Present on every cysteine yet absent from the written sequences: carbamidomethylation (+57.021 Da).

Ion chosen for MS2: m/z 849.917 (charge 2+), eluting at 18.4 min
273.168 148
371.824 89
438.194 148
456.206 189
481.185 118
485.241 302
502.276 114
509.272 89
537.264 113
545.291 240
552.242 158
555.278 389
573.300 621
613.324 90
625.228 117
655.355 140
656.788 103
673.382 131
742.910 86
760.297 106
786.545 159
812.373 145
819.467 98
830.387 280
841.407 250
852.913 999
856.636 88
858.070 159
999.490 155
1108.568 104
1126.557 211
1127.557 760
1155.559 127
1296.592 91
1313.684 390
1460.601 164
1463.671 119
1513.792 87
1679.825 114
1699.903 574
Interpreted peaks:
502.276: y4
573.300: y5 +A
456.206: b5
555.278: b6 +V
812.373: b8 +QE
1126.557: b11 +SQV
485.241: y4-NH3
655.355: y6-NH3
999.490: y9-NH3
1127.557: y10-NH3
613.324: y11-H2O 2+
438.194: b5-H2O
537.264: b6-H2O
841.407: p-NH3 2+
Peptide call: D[Dehydrated]ALSSVQESQVAQQAR [very low] / DALSS[Dehydrated]VQESQVAQQAR [very low] / DALS[Dehydrated]SVQESQVAQQAR [very low]
The peaks do not settle the modification site.

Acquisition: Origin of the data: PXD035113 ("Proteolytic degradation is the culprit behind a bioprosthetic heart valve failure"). Organism of origin: Homo sapiens. Cleavage enzyme: trypsin. Source instrument: maXis.